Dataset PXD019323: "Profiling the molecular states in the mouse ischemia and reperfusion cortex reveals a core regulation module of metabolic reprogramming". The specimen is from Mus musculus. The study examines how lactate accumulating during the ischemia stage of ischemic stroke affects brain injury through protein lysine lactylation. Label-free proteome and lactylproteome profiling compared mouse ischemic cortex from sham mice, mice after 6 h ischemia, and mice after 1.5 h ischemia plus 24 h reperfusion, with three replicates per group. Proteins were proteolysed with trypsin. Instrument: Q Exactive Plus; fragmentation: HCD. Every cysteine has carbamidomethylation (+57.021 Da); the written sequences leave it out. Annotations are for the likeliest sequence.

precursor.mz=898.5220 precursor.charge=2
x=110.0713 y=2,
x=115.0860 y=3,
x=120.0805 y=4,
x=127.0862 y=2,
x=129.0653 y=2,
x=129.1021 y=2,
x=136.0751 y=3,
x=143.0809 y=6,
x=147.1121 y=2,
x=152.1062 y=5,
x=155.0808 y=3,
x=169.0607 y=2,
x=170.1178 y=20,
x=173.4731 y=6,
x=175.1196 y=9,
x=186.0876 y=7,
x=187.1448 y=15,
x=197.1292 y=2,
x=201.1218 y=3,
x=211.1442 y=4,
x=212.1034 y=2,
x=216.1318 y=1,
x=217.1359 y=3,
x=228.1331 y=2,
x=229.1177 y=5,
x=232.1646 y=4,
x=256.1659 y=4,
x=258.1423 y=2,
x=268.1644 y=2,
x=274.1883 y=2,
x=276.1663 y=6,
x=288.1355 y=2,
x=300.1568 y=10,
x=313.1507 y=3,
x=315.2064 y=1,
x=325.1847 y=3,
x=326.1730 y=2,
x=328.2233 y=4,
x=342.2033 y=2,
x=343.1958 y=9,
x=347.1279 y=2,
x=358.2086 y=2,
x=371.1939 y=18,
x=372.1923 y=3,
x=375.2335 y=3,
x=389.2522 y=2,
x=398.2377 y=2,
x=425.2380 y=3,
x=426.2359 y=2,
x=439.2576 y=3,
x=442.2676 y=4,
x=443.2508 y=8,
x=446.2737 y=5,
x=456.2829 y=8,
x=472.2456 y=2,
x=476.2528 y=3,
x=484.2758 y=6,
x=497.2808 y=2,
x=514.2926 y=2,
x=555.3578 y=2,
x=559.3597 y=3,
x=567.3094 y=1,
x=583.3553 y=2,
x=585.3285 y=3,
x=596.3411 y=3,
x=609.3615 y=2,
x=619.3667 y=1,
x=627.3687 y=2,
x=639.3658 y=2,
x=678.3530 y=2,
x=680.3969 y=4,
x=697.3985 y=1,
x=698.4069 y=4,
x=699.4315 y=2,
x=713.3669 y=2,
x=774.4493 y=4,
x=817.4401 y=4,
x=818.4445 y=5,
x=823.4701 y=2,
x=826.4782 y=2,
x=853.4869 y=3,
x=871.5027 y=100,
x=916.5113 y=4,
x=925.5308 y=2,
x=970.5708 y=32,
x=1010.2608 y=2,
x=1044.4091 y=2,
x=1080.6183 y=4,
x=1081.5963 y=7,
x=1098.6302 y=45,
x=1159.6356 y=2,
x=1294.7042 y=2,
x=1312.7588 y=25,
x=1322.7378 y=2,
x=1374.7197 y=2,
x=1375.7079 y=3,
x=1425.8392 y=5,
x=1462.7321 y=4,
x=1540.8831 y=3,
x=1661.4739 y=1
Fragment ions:
175.1196: y1
276.1663: y2
375.2335: y3
446.2737: y4
559.3597: y5
774.4493: y7
871.5027: y8
970.5708: y9
1098.6302: y10
1312.7588: y11
1425.8392: y12
1540.8831: y13
143.0809: b2
256.1659: b3
371.1939: b4
484.2758: b5
698.4069: b6
826.4782: b7
925.5308: b8
358.2086: y3-NH3
853.4869: y8-H2O
1080.6183: y10-H2O
1081.5963: y10-NH3
680.3969: b6-H2O
115.0860: a2
343.1958: a4
456.2829: a5
197.1292: internal VP
201.1218: internal VT
228.1331: internal QV
229.1177: internal LD
300.1568: internal ALD
313.1507: internal PSQ
328.2233: internal LK(+86.04)
342.2033: internal LDL
426.2359: internal PSQI
442.2676: internal K(+86.04)QV
443.2508: internal DLK(+86.04)
596.3411: internal PSQIAV
Best candidate: AALDLK(+86.04)QVPSQIAVTR
Confidence: 0.90
Runners-up: none
PTMs: hydroxyisobutyrylation on K6; Molecular formula: C79H138N22O25; Error: +5.1 ppm; Explained intensity: 67%; Protein match: Leucine-rich PPR motif-containing protein, mitochondrial (Lrpprc, Q6PB66); Observed mass: 1795.029 Da; Order not fixed by the main ion series: S10-Q11